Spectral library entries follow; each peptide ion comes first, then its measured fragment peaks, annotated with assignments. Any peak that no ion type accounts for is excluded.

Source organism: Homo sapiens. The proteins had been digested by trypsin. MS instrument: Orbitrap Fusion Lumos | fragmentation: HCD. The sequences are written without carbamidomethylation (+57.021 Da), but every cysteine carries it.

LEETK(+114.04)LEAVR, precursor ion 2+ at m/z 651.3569
175.119: 0.333 y1
215.139: 0.399 a2
243.134: 0.442 b2
345.225: 0.275 y3
465.771: 0.278 y7^2
474.269: 0.337 y4
521.291: 0.353 y8-H2O^2
587.352: 0.735 y5
829.490: 0.360 y6
930.539: 0.658 y7
1059.577: 1.000 y8
Conf.: 99%